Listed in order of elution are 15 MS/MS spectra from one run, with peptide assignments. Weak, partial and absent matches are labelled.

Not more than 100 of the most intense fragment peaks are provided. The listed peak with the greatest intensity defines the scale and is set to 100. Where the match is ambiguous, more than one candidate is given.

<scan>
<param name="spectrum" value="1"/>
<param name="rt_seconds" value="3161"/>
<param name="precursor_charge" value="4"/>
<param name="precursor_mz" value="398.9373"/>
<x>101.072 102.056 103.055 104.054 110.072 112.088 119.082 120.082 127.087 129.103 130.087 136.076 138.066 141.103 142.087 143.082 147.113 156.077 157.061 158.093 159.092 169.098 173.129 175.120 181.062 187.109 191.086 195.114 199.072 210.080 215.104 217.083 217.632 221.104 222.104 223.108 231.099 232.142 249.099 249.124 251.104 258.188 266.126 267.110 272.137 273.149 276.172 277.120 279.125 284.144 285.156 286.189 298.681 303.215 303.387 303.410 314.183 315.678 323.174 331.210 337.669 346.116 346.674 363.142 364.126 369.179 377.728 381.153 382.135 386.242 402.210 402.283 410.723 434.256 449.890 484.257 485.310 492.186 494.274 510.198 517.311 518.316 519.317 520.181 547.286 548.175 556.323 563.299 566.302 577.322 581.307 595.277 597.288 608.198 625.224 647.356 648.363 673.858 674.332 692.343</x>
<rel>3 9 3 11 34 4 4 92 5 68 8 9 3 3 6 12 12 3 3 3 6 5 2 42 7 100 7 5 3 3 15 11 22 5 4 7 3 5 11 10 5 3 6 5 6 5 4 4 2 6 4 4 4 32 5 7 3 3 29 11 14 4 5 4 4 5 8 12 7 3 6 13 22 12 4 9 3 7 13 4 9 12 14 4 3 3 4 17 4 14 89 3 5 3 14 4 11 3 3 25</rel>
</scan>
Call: DEHQDFKEEMKR with an M+1 precursor (confidence 99%)
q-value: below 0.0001; Order taken from the database: D1-E2
Annotated peaks: [(101.07, "immonium Q"), (102.06, "immonium E"), (104.05, "immonium M"), (110.07, "immonium H"), (112.09, "immonium R-NH3"), (120.08, "immonium F"), (158.09, "y(1)-NH3"), (175.12, "y(1)"), (217.08, "a(2)"), (217.63, "y(3)²⁺"), (273.15, "y(4)-H2O²⁺"), (286.19, "y(2)-NH3"), (303.22, "y(2)"), (323.17, "y(7)³⁺"), (337.67, "y(5)-H2O²⁺"), (346.67, "y(5)²⁺"), (364.13, "b(3)-H2O"), (381.15, "internal HQD"), (382.14, "b(3)"), (402.21, "y(6)-NH3²⁺"), (410.72, "y(6)²⁺"), (434.26, "y(3)"), (449.89, "y(10)³⁺"), (484.26, "y(7)²⁺"), (492.19, "b(4)-H2O"), (510.20, "b(4)"), (563.30, "y(4)"), (597.29, "y(9)-NH3²⁺"), (608.20, "b(5)-NH3"), (625.22, "b(5)"), (674.33, "y(10)²⁺"), (692.34, "y(5)")]

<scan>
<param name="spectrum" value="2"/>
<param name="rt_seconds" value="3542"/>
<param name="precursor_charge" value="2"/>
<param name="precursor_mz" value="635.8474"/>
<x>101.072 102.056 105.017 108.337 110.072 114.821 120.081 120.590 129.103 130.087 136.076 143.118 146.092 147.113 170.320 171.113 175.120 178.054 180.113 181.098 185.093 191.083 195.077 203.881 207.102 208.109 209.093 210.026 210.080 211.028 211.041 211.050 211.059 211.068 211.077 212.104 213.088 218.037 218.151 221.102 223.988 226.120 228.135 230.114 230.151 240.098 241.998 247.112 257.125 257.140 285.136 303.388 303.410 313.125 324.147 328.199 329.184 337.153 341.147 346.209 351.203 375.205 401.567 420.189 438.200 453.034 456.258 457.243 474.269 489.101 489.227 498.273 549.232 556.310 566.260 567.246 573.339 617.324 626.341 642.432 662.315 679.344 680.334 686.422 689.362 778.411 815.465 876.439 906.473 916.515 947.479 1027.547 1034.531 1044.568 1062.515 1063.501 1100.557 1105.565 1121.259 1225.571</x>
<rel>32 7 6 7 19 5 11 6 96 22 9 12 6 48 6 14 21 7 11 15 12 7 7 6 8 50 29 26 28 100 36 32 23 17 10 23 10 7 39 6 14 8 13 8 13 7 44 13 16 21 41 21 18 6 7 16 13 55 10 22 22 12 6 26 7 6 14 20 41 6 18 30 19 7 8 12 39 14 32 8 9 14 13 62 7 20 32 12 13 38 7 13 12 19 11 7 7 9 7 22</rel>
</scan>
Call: QPQTELVQQAK with an M+1 precursor (confidence 99%)
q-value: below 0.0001; Order taken from the database: Q1-P2
Annotated peaks: [(101.07, "a(1)"), (102.06, "immonium E"), (129.10, "y(1)-H2O"), (130.09, "y(1)-NH3"), (147.11, "y(1)"), (208.11, "b(2)-H2O"), (209.09, "b(2)-NH3"), (218.15, "y(2)"), (226.12, "b(2)"), (328.20, "y(3)-H2O"), (329.18, "y(3)-NH3"), (337.15, "b(3)-NH3"), (346.21, "y(3)"), (438.20, "b(4)-NH3"), (456.26, "y(4)-H2O"), (457.24, "y(4)-NH3"), (474.27, "y(4)"), (556.31, "y(5)-NH3"), (566.26, "b(5)-H2O"), (567.25, "b(5)-NH3"), (573.34, "y(5)"), (626.34, "parent-H2O²⁺"), (679.34, "b(6)-H2O"), (680.33, "b(6)-NH3"), (686.42, "y(6)"), (778.41, "b(7)-H2O"), (815.47, "y(7)"), (906.47, "b(8)-H2O"), (916.52, "y(8)"), (1027.55, "y(9)-NH3"), (1034.53, "b(9)-H2O"), (1044.57, "y(9)"), (1105.57, "b(10)-H2O")]

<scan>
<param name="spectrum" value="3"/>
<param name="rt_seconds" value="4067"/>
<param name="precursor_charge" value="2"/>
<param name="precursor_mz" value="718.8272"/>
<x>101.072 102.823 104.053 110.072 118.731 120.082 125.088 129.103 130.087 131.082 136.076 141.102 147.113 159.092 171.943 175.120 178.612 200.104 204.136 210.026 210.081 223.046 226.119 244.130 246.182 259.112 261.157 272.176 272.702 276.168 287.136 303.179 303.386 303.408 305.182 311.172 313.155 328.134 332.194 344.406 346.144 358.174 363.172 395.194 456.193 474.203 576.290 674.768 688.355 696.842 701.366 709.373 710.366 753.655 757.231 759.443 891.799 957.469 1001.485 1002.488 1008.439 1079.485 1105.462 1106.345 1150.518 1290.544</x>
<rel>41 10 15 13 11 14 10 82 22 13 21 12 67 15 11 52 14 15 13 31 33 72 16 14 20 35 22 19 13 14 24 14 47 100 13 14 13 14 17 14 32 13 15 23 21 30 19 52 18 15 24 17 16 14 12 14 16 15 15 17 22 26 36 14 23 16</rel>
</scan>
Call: TGQAAGFAYTDANK with a sodium ion in place of a proton (+21.982 Da); the site is not settled (confidence 40%)
Annotated peaks: [(101.07, "immonium Q"), (120.08, "immonium F"), (129.10, "y(1)-H2O"), (130.09, "y(1)-NH3"), (131.08, "a(2)"), (136.08, "immonium Y"), (147.11, "y(1)"), (200.10, "internal AAG"), (244.13, "y(2)-NH3"), (261.16, "y(2)"), (287.14, "b(3)"), (332.19, "y(3)"), (358.17, "b(4)"), (1008.44, "y(9)"), (1079.49, "y(10)"), (1105.46, "b(11)"), (1150.52, "y(11)"), (1290.54, "b(13)")]

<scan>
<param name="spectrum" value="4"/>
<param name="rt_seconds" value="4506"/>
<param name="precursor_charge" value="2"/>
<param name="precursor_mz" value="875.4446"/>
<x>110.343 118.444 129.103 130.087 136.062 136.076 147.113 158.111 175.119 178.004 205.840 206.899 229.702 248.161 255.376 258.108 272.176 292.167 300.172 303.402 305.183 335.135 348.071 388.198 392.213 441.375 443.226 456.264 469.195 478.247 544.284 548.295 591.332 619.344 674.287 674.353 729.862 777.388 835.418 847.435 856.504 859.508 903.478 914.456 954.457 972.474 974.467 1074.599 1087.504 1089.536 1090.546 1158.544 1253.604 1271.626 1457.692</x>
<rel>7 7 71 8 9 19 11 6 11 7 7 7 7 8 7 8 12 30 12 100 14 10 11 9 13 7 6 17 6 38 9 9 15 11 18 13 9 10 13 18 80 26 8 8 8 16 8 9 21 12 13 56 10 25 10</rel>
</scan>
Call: YKWIADHSENLSGTK with an M+1 precursor (confidence 99%)
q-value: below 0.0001; Order taken from the database: Y1-K2, S8-E9, N10-L11
Annotated peaks: [(129.10, "y(1)-H2O"), (130.09, "y(1)-NH3"), (136.08, "immonium Y"), (147.11, "y(1)"), (248.16, "y(2)"), (292.17, "b(2)"), (305.18, "y(3)"), (392.21, "y(4)"), (478.25, "b(3)"), (591.33, "b(4)"), (619.34, "y(6)"), (835.42, "y(8)"), (914.46, "b(7)"), (972.47, "y(9)"), (1087.50, "y(10)"), (1158.54, "y(11)"), (1271.63, "y(12)")]

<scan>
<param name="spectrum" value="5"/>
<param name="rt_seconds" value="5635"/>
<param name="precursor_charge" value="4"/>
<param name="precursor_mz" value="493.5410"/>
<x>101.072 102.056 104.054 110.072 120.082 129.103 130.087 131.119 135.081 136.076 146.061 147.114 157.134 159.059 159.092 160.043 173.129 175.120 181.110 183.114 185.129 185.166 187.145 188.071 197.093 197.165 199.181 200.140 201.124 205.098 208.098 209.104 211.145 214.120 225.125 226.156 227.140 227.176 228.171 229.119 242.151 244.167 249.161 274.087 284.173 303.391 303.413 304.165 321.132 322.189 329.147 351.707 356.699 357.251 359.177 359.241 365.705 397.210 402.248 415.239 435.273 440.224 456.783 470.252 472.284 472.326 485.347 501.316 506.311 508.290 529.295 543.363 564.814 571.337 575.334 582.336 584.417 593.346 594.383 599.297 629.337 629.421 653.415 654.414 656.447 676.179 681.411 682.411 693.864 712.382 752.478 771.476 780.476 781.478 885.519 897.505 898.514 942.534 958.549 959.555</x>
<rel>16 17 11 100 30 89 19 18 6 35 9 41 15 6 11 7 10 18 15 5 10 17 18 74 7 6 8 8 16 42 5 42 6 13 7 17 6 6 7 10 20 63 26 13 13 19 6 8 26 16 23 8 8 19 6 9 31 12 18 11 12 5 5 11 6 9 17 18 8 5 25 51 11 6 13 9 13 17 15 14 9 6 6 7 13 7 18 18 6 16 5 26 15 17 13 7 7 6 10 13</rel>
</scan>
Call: HAILASHVLDAEQVKLPK with an M+2 precursor (confidence 99%)
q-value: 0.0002; Order taken from the database: H1-A2, L9-D10
Annotated peaks: [(101.07, "immonium Q"), (102.06, "immonium E"), (110.07, "immonium H"), (129.10, "y(1)-H2O"), (130.09, "y(1)-NH3"), (147.11, "y(1)"), (181.11, "a(2)"), (209.10, "b(2)"), (226.16, "y(2)-H2O"), (227.14, "y(2)-NH3"), (244.17, "y(2)"), (322.19, "b(3)"), (329.15, "internal AEQ"), (356.70, "b(7)-H2O²⁺"), (357.25, "y(3)"), (365.71, "b(7)²⁺"), (415.24, "b(8)²⁺"), (435.27, "b(4)"), (456.78, "y(8)²⁺"), (485.35, "y(4)"), (506.31, "b(5)"), (529.30, "b(10)²⁺"), (564.81, "b(11)²⁺"), (575.33, "b(6)-H2O"), (584.42, "y(5)"), (593.35, "b(6)"), (629.34, "b(12)²⁺")]

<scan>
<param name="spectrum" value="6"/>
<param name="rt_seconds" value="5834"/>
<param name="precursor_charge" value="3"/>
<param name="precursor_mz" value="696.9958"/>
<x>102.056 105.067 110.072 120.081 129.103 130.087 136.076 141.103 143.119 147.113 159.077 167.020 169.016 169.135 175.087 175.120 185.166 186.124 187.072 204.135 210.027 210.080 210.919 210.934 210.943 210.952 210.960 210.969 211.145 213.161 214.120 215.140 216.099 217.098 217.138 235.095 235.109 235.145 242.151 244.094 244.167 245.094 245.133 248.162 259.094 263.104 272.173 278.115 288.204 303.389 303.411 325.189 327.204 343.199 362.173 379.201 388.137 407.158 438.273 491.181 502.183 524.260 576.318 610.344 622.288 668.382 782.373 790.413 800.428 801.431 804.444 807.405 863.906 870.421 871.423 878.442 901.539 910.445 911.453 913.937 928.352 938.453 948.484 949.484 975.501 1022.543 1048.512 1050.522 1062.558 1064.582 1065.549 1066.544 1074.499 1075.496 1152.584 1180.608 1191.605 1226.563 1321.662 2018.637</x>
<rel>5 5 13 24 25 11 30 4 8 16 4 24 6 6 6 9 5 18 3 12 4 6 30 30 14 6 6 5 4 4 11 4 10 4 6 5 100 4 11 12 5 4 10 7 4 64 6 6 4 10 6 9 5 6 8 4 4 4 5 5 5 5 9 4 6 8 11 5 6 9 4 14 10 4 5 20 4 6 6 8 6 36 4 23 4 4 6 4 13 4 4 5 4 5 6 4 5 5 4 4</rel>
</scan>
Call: DFVYNEEELAAGKNEMTK with an M+1 precursor (confidence 99%)
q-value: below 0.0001; Order taken from the database: D1-F2, N5-E7, G12-K13, N14-E15
Annotated peaks: [(102.06, "immonium E"), (120.08, "immonium F"), (129.10, "y(1)-H2O"), (130.09, "y(1)-NH3"), (136.08, "immonium Y"), (147.11, "y(1)"), (235.11, "a(2)"), (245.09, "b(2)-H2O"), (248.16, "y(2)"), (263.10, "b(2)"), (362.17, "b(3)"), (379.20, "y(3)"), (388.14, "internal EEE"), (407.16, "internal YNE"), (502.18, "internal NEEE"), (622.29, "y(5)"), (782.37, "y(14)²⁺"), (807.41, "y(7)"), (863.91, "y(15)²⁺"), (878.44, "y(8)"), (949.48, "y(9)"), (1062.56, "y(10)"), (1191.61, "y(11)")]

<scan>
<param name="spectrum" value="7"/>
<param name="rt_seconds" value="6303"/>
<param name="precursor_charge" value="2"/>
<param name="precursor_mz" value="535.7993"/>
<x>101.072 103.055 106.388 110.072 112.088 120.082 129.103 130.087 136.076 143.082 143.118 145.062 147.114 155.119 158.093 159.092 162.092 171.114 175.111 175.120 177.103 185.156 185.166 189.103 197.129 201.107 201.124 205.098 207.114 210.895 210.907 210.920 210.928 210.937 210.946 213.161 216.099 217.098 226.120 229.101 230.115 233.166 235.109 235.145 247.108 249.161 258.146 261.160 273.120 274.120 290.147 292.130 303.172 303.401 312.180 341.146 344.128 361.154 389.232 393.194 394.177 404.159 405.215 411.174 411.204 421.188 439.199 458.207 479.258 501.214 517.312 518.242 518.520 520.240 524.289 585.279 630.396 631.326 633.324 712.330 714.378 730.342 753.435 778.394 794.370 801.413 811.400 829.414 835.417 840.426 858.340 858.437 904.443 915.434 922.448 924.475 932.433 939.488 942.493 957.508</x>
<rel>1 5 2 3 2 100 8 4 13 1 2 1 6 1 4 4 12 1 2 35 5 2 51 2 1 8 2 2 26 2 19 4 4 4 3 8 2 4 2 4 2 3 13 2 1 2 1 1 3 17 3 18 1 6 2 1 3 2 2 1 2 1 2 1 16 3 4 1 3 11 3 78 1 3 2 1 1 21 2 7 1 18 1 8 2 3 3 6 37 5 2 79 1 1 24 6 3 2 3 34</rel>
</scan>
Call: IVGSFLIGDK plus a sodium ion in place of a proton (+21.982 Da), site not determined (confidence 90%)
Annotated peaks: [(120.08, "immonium F"), (129.10, "y(1)-H2O"), (130.09, "y(1)-NH3"), (147.11, "y(1)"), (185.17, "a(2)"), (213.16, "b(2)"), (274.12, "internal GSF-H2O"), (292.13, "internal GSF"), (341.15, "y(3)"), (405.22, "internal GSFL"), (479.26, "y(9)²⁺"), (714.38, "y(6)"), (801.41, "y(7)"), (840.43, "y(8)-H2O"), (858.44, "y(8)"), (924.48, "b(9)"), (939.49, "y(9)-H2O"), (957.51, "y(9)")]

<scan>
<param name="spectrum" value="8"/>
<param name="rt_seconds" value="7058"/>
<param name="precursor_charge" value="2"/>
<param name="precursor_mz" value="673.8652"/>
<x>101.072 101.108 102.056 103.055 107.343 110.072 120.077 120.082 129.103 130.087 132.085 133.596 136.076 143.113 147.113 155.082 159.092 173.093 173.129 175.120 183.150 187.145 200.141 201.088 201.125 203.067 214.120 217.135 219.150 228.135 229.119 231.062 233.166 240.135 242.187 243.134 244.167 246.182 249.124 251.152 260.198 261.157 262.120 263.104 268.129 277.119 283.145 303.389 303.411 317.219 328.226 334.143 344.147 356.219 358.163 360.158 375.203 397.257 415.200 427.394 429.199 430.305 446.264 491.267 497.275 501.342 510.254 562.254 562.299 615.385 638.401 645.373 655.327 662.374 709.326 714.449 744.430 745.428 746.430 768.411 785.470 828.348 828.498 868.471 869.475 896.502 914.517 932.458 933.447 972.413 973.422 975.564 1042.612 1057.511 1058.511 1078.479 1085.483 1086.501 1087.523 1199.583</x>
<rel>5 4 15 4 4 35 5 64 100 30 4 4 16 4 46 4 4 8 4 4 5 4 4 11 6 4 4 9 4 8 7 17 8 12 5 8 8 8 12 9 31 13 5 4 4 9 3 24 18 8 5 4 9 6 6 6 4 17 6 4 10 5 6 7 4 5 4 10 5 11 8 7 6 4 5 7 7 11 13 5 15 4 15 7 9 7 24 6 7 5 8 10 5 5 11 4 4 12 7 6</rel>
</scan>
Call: [+27.9949]-FEKEFLQHIK (confidence 90%)
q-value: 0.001; Order taken from the database: F1-E2, L6-Q7
Annotated peaks: [(101.07, "immonium Q"), (101.11, "immonium K"), (102.06, "immonium E"), (110.07, "immonium H"), (120.08, "immonium F"), (129.10, "y(1)-H2O"), (130.09, "y(1)-NH3"), (147.11, "y(1)"), (242.19, "y(2)-H2O"), (260.20, "y(2)"), (277.12, "a(2)"), (397.26, "y(3)"), (415.20, "b(3)-H2O"), (562.25, "b(4)"), (638.40, "y(5)"), (709.33, "b(5)"), (785.47, "y(6)"), (896.50, "y(7)-H2O"), (914.52, "y(7)"), (932.46, "b(7)-H2O"), (933.45, "b(7)-NH3"), (1042.61, "y(8)"), (1087.52, "b(8)")]

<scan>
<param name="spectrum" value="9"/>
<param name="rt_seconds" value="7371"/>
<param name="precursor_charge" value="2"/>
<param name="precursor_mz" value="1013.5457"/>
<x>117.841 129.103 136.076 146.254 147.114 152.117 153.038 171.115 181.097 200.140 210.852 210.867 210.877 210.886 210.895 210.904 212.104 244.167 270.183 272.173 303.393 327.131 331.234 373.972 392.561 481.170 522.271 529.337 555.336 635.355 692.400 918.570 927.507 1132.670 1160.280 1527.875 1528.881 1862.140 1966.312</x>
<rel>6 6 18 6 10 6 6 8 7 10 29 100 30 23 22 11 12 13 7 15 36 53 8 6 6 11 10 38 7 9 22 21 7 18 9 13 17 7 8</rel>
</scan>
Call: GNPNDPANLDVIIYPTAIK with an M+1 precursor (confidence 90%)
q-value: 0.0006; Order taken from the database: G1-N2, P3-D5, P6-L9, D10-V11, P15-T16, A17-I18
Annotated peaks: [(129.10, "y(1)-H2O"), (136.08, "immonium Y"), (147.11, "y(1)"), (327.13, "internal PND"), (331.23, "y(3)"), (481.17, "b(5)-NH3"), (529.34, "y(5)"), (692.40, "y(6)"), (918.57, "y(8)"), (927.51, "y(17)²⁺"), (1132.67, "y(10)"), (1527.88, "y(14)"), (1528.88, "y(14) 13C")]

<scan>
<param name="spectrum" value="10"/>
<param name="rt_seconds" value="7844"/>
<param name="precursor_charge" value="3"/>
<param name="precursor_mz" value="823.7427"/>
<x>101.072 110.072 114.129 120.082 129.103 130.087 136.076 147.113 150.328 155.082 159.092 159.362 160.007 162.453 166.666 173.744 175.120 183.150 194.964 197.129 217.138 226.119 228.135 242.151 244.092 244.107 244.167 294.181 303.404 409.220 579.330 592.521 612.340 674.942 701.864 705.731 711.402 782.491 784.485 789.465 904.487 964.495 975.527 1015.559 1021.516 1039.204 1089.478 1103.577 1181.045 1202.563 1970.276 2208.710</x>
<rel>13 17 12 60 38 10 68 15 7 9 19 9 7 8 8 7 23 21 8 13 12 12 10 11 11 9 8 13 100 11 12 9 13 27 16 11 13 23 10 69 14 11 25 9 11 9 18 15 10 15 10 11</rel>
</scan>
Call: TASYMHGNLNLYQADPLVAFSR with an M+1 precursor (confidence 90%)
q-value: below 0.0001; Order taken from the database: T1-N10, P16-L17, V18-A19, F20-S21
Annotated peaks: [(101.07, "immonium Q"), (110.07, "immonium H"), (120.08, "immonium F"), (136.08, "immonium Y"), (155.08, "b(2)-H2O"), (175.12, "y(1)"), (409.22, "y(3)"), (579.33, "y(5)"), (789.47, "y(7)"), (904.49, "y(8)"), (975.53, "y(9)"), (1089.48, "b(10)"), (1103.58, "y(10)"), (1202.56, "b(11)")]

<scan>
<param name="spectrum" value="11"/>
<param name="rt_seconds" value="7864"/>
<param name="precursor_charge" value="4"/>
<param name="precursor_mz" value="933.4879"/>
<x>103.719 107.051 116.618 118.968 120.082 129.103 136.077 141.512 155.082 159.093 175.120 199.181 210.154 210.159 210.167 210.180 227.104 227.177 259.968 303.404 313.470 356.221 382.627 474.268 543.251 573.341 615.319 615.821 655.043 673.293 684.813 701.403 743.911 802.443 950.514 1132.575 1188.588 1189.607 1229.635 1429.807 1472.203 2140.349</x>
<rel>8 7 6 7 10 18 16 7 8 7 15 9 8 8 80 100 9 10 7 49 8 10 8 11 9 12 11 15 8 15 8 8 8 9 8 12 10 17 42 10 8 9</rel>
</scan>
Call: LLEIDDKYGILRPGDTVLEC[+57.0215]GAAPGSWTQVAVER with an M+2 precursor (confidence 90%)
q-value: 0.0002; Order taken from the database: I4-R12, P13-A23, G25-W27, A31-E33
Annotated peaks: [(136.08, "immonium Y"), (159.09, "immonium W"), (175.12, "y(1)"), (199.18, "a(2)"), (227.18, "b(2)"), (356.22, "b(3)"), (474.27, "y(4)"), (573.34, "y(5)"), (615.32, "y(11)²⁺"), (615.82, "y(11)²⁺ 13C"), (701.40, "y(6)"), (802.44, "y(7)"), (1132.58, "y(10)"), (1229.64, "y(11)"), (1429.81, "b(12)")]

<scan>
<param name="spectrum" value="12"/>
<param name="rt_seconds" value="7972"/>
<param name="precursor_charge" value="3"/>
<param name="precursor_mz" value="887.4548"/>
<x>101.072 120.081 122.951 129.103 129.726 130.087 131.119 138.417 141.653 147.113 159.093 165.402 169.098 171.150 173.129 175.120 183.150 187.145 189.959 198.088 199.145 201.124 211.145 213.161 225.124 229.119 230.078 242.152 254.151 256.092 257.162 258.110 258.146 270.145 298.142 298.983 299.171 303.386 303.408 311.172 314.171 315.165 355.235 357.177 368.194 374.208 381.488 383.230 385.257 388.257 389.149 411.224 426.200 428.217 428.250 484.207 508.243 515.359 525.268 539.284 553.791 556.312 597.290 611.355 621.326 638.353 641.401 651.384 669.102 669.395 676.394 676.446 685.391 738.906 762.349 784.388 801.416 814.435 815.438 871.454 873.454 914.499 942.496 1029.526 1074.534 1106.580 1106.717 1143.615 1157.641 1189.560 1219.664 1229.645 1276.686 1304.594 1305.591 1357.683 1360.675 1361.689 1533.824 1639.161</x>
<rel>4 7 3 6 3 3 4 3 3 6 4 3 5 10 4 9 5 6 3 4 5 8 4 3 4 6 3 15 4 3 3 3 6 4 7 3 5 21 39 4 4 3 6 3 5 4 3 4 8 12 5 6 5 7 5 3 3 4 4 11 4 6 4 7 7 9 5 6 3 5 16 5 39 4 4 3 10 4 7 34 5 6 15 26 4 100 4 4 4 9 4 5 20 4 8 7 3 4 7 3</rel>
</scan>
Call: VVDNPIYLC[+57.0215]DLGASLSAGEPAELQK with an M+1 precursor (confidence 99%)
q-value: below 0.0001; Order taken from the database: L11-A13, S14-L15, P20-E22, L23-Q24
Annotated peaks: [(101.07, "immonium Q"), (129.10, "y(1)-H2O"), (130.09, "y(1)-NH3"), (147.11, "y(1)"), (171.15, "a(2)"), (199.15, "b(2)"), (242.15, "internal LGA"), (257.16, "y(2)-H2O"), (258.11, "internal AGE"), (258.15, "y(2)-NH3"), (298.14, "internal EPA"), (314.17, "b(3)"), (357.18, "internal DLGA"), (374.21, "internal PIY"), (388.26, "y(3)"), (389.15, "internal LC[+57.0215]D"), (411.22, "internal PAEL"), (426.20, "internal VDNP"), (428.22, "b(4)"), (508.24, "b(5)-NH3"), (525.27, "b(5)"), (539.28, "internal PAELQ"), (621.33, "b(6)-NH3"), (638.35, "b(6)"), (685.39, "y(6)"), (762.35, "internal PIYLC[+57.0215]D"), (784.39, "b(7)-NH3"), (801.42, "b(7)"), (814.44, "y(7)"), (815.44, "y(7) 13C"), (871.45, "y(8)"), (914.50, "b(8)"), (942.50, "y(9)"), (1029.53, "y(10)"), (1074.53, "b(9)"), (1189.56, "b(10)"), (1229.65, "y(12)")]

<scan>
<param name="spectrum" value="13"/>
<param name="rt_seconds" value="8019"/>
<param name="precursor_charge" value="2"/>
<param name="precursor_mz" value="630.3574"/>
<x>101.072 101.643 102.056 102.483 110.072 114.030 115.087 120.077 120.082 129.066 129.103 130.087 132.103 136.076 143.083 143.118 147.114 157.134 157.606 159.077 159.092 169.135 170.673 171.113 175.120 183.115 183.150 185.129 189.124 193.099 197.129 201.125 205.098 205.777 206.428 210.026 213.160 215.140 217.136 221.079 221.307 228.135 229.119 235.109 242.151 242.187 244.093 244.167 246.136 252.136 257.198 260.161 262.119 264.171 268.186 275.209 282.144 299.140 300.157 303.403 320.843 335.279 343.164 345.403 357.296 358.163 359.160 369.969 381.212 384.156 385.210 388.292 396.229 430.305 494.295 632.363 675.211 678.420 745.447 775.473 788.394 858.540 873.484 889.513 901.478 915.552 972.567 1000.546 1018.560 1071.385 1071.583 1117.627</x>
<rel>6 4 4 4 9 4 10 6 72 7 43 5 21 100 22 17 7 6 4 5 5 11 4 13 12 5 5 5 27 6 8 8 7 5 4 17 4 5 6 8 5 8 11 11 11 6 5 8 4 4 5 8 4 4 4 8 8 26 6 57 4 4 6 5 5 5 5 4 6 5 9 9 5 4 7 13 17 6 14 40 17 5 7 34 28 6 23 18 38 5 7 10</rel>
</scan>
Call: no confident match

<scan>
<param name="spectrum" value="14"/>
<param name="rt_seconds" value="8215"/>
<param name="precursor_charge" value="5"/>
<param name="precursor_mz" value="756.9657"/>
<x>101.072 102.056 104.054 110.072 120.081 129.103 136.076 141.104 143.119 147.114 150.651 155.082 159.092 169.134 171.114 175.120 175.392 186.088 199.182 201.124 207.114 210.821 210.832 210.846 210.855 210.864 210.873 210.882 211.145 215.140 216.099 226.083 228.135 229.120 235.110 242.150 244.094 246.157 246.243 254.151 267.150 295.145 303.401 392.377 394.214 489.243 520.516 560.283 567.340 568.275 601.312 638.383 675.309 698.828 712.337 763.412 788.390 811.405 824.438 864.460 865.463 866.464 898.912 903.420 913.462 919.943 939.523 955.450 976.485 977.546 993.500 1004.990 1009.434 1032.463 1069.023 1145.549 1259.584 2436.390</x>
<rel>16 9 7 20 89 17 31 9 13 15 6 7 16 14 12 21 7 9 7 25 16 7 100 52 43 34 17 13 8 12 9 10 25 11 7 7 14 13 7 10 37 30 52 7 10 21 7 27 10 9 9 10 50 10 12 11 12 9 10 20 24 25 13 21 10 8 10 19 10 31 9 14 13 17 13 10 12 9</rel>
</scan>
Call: FFVSSGSVTVNEDSSVQVLAEEAHNIEDIDANEAR with an M+2 precursor (confidence 95%)
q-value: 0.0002; Order taken from the database: G6-S7, T9-V16, A20-A23, N32-E33
Annotated peaks: [(101.07, "immonium Q"), (102.06, "immonium E"), (110.07, "immonium H"), (120.08, "immonium F"), (175.12, "y(1)"), (246.16, "y(2)"), (267.15, "a(2)"), (295.15, "b(2)"), (394.21, "b(3)"), (489.24, "y(4)"), (560.28, "y(5)"), (568.28, "b(5)"), (675.31, "y(6)"), (698.83, "y(12)²⁺"), (712.34, "b(7)"), (788.39, "y(7)"), (811.41, "b(8)"), (898.91, "y(16)²⁺"), (903.42, "y(8)"), (955.45, "y(17)²⁺"), (993.50, "b(10)-H2O"), (1004.99, "y(18)²⁺"), (1032.46, "y(9)"), (1069.02, "y(19)²⁺"), (1145.55, "y(10)"), (1259.58, "y(11)")]

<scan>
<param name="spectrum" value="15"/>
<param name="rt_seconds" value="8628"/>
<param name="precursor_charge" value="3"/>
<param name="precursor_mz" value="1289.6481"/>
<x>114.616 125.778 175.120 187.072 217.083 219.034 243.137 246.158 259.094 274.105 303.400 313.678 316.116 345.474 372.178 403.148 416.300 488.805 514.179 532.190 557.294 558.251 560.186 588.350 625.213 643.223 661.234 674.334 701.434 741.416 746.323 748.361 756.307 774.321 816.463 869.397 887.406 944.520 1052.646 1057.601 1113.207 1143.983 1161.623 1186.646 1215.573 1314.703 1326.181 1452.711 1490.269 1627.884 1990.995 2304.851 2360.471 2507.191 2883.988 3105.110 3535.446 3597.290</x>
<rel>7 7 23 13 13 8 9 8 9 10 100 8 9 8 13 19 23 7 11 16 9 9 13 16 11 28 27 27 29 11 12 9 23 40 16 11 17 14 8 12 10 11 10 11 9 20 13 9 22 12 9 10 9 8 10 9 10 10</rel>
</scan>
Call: TDGEEELITNLN[+0.9840]DVYNLGTFAQIQELQDLGDKLR with an M+1 precursor (confidence 50%); else TDGEEELITNLNDVYNLGTFAQ[+0.9840]IQELQDLGDKLR with an M+1 precursor (confidence 30%); else TDGEEELITNLNDVYN[+0.9840]LGTFAQIQELQDLGDKLR with an M+1 precursor (confidence 10%)
Annotated peaks (first sequence): [(175.12, "y(1)"), (187.07, "internal GE"), (217.08, "b(2)"), (243.14, "internal EL"), (259.09, "internal EE"), (274.11, "b(3)"), (316.12, "internal GEE"), (372.18, "internal EEL"), (403.15, "b(4)"), (416.30, "y(3)"), (514.18, "b(5)-H2O"), (532.19, "b(5)"), (588.35, "y(5)"), (643.22, "b(6)-H2O"), (661.23, "b(6)"), (701.43, "y(6)"), (746.32, "a(7)"), (756.31, "b(7)-H2O"), (774.32, "b(7)"), (816.46, "y(7)"), (869.40, "b(8)-H2O"), (887.41, "b(8)"), (944.52, "y(8)"), (1057.60, "y(9)"), (1161.62, "y(20)²⁺"), (1186.65, "y(10)"), (1215.57, "b(11)"), (1314.70, "y(11)"), (1326.18, "y(23)²⁺"), (1490.27, "y(26)²⁺")]

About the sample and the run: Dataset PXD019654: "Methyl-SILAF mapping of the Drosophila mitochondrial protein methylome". The sample was obtained from Drosophila melanogaster. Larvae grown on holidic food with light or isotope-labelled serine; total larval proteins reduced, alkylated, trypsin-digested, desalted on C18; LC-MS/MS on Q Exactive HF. The proteins underwent trypsin digestion. Fragmented using HCD.